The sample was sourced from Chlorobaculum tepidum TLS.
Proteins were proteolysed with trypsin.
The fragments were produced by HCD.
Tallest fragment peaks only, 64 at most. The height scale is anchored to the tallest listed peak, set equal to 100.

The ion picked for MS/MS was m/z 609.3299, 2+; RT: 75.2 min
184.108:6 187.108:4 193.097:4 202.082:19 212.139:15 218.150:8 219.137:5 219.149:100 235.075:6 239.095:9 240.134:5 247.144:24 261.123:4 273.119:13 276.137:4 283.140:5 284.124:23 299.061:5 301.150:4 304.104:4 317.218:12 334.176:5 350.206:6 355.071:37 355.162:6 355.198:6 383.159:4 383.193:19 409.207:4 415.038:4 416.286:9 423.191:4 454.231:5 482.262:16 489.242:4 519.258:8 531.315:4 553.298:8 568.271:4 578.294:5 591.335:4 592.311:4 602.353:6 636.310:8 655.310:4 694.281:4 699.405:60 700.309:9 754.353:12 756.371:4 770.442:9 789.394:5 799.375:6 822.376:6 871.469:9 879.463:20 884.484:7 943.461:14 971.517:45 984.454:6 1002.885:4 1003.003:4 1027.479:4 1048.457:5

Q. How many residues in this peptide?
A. Residues: 12.

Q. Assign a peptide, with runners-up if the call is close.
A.
* FVSNAPADVVAK 99%

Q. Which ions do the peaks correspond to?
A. int VS 187.108; int SN 202.082; y2 218.150; a2 219.149; int APA 240.134; b2 247.144; int SNA 273.119; int NAP 283.140; int PAD 284.124; int VSN 301.150; y3 317.218; b3 334.176; y7++ 350.206; int APAD 355.162; int PADV 383.193; y4 416.286; int PADVV 482.262; b5 519.258; y5 531.315; int PADVVA 553.298; y6 602.353; y7 699.405; y8 770.442; y9 884.484; y10 971.517